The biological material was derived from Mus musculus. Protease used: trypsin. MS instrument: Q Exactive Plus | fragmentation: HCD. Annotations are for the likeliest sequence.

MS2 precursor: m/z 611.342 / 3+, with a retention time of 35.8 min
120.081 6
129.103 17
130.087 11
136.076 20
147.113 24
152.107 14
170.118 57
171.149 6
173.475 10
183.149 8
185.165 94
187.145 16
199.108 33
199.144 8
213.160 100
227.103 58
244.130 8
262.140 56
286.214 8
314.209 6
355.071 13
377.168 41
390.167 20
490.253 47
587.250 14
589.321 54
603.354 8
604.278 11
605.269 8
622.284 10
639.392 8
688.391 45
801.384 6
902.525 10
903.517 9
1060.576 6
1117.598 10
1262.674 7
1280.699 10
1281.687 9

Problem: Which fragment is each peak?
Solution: y(1) (147.113), y(2) (262.140), y(3) (377.168), y(4) (490.253), y(5) (589.321), y(6) (688.391), y(7) (902.525), b(2) (213.160), y(1)-H2O (129.103), y(1)-NH3 (130.087), y(2)-H2O (244.130), y(11)-H2O (1262.674), a(2) (185.165), int VV-CO (171.149), int PE-CO (199.108), int VV (199.144), int PE (227.103), int K(hib)V-CO (286.214), int K(hib)V (314.209), int PEY (390.167), imm. Y (136.076)

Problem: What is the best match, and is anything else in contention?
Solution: VLLPEYGGTK(hib)VVLDDK 0.90

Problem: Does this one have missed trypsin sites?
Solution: Missed cleavages: none.